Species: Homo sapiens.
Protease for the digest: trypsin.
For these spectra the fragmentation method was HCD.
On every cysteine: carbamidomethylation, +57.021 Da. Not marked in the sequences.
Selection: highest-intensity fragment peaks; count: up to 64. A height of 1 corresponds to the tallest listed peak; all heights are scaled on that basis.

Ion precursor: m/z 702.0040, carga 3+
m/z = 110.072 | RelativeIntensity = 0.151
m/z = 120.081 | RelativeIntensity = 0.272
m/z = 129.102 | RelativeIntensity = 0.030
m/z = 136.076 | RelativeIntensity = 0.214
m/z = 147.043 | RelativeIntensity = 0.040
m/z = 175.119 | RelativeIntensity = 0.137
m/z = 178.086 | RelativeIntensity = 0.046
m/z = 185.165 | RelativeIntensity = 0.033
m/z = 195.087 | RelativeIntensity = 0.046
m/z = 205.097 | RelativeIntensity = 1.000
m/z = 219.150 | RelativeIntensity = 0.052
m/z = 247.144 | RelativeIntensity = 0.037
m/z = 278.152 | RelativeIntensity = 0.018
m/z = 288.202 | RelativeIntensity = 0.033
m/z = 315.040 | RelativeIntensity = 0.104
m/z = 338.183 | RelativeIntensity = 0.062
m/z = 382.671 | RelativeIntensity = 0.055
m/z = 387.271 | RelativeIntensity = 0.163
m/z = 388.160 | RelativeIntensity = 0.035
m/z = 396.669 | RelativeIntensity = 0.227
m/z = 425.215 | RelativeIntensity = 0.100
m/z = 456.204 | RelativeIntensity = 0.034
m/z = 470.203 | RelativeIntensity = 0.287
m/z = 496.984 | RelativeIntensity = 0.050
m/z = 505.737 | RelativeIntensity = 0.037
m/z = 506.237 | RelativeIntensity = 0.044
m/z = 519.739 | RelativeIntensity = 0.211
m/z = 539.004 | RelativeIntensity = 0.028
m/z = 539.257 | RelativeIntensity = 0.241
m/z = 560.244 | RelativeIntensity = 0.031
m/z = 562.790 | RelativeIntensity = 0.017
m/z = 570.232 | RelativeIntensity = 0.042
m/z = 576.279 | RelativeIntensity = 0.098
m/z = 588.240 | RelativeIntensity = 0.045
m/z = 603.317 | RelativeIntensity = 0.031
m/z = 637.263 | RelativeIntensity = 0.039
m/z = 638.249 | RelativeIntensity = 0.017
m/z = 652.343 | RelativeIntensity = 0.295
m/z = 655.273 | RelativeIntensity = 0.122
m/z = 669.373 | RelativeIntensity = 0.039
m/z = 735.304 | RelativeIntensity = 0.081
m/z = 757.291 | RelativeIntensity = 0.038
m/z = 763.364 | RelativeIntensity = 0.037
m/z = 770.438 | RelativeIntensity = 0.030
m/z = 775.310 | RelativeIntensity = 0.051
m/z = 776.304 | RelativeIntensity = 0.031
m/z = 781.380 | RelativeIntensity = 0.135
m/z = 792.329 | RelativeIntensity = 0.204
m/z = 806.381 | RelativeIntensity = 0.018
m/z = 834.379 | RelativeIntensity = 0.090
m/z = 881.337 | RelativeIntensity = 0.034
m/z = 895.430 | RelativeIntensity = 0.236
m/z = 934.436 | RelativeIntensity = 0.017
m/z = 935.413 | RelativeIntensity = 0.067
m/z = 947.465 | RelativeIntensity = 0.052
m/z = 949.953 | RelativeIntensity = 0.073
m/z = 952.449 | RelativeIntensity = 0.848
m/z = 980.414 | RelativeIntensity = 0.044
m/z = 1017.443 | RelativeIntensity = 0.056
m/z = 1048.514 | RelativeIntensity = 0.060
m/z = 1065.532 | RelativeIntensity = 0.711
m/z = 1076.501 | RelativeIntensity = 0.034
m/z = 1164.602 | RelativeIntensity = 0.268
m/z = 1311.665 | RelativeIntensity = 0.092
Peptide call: (ac)-YAEYSHFVLGNELNSYR
Estimated confidence: 0.90
Next best: none in contention
Modified residues: acetylation on the N-terminus
Calculated monoisotopic mass: 2102.9698 Da
Error: +9.7 ppm
Bond coverage: 12 of 16
Protein match: Angiopoietin-related protein 7 (ANGPTL7, O43827)
Protein positions: 232-248
Observed mass: 2102.990 Da
Order not shown by the fragments: A2-H6
Annotation: imm H at 110.072, imm F at 120.081, imm Y at 136.076, y(1) at 175.119, a(1) at 178.086, internal FV-CO at 219.150, internal FV at 247.144, y(2) at 338.183, b(6)-H2O++ at 388.160, y(3) at 425.215, y(4) at 539.257, b(5)-H2O at 638.249, y(5) at 652.343, b(6)-H2O at 775.310, y(6) at 781.380, y(7) at 895.430, y(8)-H2O at 934.436, y(16)++ at 949.953, y(8) at 952.449, y(9)-NH3 at 1048.514, y(9) at 1065.532, y(10) at 1164.602, y(11) at 1311.665